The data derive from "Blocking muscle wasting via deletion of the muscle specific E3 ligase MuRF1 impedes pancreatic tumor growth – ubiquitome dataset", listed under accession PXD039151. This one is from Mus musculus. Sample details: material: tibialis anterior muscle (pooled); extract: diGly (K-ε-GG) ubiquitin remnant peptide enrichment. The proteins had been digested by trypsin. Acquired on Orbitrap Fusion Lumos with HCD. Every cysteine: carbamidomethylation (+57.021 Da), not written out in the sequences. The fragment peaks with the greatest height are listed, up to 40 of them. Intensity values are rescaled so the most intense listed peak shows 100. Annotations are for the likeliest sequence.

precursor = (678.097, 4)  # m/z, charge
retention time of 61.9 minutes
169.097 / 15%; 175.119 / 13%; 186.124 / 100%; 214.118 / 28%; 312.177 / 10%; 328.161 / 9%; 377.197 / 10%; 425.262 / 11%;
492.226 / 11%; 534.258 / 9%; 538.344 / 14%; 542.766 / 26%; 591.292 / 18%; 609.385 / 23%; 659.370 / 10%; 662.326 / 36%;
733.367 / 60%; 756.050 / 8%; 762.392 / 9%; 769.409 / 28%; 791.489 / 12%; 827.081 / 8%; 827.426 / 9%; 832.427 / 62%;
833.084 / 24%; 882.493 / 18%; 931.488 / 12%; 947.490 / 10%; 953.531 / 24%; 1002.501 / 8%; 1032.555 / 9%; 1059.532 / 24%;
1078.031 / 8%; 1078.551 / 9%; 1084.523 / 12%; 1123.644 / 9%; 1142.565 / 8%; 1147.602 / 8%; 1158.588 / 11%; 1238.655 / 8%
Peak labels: y1 +R at 175.119 | y2 +H at 312.177 | y3 +I at 425.262 | y4 +L at 538.344 | y5 +A at 609.385 | y6 +C at 769.409 | y7 +L at 882.493 | y8 +A at 953.531 | y10 +GL at 1123.644 | y11 +D at 1238.655 | y16++ at 947.490 | y18++ +NF at 1078.031 | b2 +NV at 214.118 | b3 +N at 328.161 | a2 at 186.124
Possible identities:
1. NVNVQNFHTSW[+15.9949]KDGLALCALIHR (0.60)
2. NVNVQNFH[+15.9949]TSWKDGLALCALIHR (0.10)